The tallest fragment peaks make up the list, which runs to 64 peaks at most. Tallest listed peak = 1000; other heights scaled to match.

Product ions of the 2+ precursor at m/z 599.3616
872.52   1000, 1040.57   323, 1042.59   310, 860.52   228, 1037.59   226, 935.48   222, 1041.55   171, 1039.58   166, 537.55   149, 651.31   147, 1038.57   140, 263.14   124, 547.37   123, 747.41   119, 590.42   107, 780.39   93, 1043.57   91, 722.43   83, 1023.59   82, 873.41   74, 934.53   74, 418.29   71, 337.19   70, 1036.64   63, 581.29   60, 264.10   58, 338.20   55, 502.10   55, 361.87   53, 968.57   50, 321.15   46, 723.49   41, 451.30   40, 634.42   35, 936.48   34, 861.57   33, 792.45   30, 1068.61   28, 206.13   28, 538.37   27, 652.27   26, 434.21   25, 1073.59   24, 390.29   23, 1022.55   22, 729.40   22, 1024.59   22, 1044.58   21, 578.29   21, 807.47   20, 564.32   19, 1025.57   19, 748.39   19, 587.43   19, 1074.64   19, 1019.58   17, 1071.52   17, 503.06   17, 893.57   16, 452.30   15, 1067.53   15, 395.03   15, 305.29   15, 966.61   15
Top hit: [TMTpro]-IESLLYR
Probability: 99%
Alternative assignments: none close
PTMs: a TMTpro tag on the N-terminus
Chemical formula: C49[13C]7H93N11[15N]2O15
Calculated mass: 1196.7090 Da
Error: -0.3 ppm
Explained intensity: 24%
Bond coverage: 5 of 6
From protein: Probable helicase with zinc finger domain (HELZ, P42694)
Protein's organism: Homo sapiens
Observed mass: 1196.709 Da
Order not fixed by the main ion series: S3-L4
Identified fragments: y2 +YR at 338.20, y3 +L at 451.30, y5 +SL at 651.31, y6 +E at 780.39, b1 +[TMTpro]-I at 418.29, b2 +E at 547.37, b4 +SL at 747.41, b5 +L at 860.52, b6 +Y at 1023.59, y2-NH3 at 321.15, y3-NH3 at 434.21, b4-H2O at 729.40, a1 at 390.29, parent-H2O(2+) at 590.42, y3 isotope at 452.30, y5 isotope at 652.27, b4 isotope at 748.39, b5 isotope at 861.57, b6 isotope at 1024.59

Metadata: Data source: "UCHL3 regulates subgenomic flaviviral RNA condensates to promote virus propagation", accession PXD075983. Organism: Homo sapiens. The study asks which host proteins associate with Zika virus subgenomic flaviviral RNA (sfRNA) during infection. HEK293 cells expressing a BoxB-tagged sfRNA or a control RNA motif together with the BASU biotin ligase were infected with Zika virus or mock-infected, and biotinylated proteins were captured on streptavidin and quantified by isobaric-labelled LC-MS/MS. Experimental condition: strain: HEK293; material: streptavidin pulldown of cell lysate; extract: biotinylated proteins (BASU proximity labelling, streptavidin enrichment); mixed conditions: ZIKV sfRNA-BoxB or control RNA motif, Zika virus or mock infection. Proteolysis was carried out with trypsin. Instrument: Q Exactive HF (fragmentation by CID). Fragments were measured at unit resolution, so match them within 0.5 m/z.